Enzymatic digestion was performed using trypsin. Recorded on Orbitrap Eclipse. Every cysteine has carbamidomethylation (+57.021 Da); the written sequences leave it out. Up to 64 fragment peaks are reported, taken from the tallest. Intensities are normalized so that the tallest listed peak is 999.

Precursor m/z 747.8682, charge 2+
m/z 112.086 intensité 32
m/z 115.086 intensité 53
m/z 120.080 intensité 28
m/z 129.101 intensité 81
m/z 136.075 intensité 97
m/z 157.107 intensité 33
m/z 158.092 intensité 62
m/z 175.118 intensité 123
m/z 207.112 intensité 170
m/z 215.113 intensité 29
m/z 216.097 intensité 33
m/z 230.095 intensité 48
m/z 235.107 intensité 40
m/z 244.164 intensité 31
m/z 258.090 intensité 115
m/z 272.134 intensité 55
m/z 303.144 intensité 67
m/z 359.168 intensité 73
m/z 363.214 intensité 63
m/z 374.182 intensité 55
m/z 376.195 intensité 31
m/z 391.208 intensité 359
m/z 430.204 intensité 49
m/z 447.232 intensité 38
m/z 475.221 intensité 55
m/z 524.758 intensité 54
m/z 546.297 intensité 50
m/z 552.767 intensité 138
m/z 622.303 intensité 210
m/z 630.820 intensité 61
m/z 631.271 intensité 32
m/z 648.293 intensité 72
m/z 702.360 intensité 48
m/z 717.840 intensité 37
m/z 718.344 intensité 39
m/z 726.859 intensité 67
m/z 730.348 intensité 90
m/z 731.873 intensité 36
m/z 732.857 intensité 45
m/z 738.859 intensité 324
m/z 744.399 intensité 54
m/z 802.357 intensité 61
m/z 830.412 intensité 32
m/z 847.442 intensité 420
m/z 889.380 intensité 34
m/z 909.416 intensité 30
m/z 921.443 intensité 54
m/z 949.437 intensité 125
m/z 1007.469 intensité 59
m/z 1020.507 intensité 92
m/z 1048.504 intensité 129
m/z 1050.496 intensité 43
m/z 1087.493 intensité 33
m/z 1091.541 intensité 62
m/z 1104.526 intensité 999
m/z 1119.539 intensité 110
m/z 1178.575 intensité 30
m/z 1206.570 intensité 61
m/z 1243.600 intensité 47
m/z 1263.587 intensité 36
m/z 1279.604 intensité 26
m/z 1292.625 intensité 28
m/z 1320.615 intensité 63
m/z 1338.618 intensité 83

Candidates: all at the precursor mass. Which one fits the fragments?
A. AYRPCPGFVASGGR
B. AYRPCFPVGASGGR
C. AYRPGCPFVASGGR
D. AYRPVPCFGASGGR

Select A (AYRPCPGFVASGGR).

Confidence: 99%
Peak identities: 1104.526 y11, 847.442 y9, 391.208 b3, 738.859 parent-18^2, 622.303 y12-17^2, 207.112 a2, 552.767 y11^2, 1048.504 b9, 949.437 b8, 175.118 y1, 258.090 int PC, 1119.539 b10, 136.075 immonium Y, 1020.507 a9, 359.168 y4-17, 648.293 b5, 1320.615 b13, 363.214 a3, 158.092 y1-17, 1091.541 a10, 802.357 b7, 630.820 y12^2, 1206.570 b11, 1007.469 y10, 272.134 y3-17, 374.182 b3-17, 475.221 b8^2, 921.443 a8, 524.758 b9^2, 546.297 y6, 430.204 y5-17, 230.095 int PC-28, 1243.600 y12-17, 235.107 b2, 447.232 y5, 1263.587 b12, 216.097 int ASG, 157.107 y1-18, 1087.493 y11-17, 830.412 y9-17, 112.086 immonium R-17, 631.271 b5-17, 376.195 y4, 1178.575 a11, 215.113 y2-17, 1292.625 a13, 120.080 immonium F